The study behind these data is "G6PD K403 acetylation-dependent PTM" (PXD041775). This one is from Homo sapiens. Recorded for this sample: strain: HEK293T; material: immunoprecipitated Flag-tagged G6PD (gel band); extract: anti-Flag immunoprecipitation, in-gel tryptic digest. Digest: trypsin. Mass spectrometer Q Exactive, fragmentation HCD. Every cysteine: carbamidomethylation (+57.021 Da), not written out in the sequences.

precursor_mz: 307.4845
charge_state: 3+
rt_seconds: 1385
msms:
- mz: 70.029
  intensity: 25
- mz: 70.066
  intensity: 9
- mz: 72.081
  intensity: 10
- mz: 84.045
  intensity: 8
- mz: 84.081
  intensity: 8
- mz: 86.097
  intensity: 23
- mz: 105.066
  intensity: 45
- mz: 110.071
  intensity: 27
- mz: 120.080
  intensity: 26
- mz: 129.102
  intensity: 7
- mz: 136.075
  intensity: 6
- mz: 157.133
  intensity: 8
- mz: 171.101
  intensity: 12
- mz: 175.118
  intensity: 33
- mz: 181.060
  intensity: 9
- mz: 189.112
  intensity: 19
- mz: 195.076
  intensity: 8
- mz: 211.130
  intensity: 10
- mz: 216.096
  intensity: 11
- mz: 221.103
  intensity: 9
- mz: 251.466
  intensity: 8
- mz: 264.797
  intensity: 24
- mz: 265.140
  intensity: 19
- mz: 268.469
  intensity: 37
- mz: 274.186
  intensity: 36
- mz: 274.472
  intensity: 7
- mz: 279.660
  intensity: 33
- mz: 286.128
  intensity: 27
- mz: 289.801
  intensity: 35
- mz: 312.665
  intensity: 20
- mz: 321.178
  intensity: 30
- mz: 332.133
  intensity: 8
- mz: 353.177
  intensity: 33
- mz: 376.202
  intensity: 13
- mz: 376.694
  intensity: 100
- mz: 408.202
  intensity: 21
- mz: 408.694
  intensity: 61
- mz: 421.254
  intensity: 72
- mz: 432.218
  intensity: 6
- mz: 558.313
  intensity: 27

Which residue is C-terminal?
Arginine, symbol R.

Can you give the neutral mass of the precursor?
919.432 Da = 3 × (m/z − 1.00728).

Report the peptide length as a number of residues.
A total of 7 residues.

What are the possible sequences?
{"SQM(ox)HFVR": "99%"}

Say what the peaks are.
72.081 → imm. V
84.045 → imm. Q-NH3
110.071 → imm. H
120.080 → imm. F
175.118 → y1
211.130 → y3(2+)
216.096 → b2
274.186 → y2
279.660 → y4(2+)
321.178 → y5-CH4SO(2+)
353.177 → y5(2+)
408.694 → y6-NH3(2+)
421.254 → y3
558.313 → y4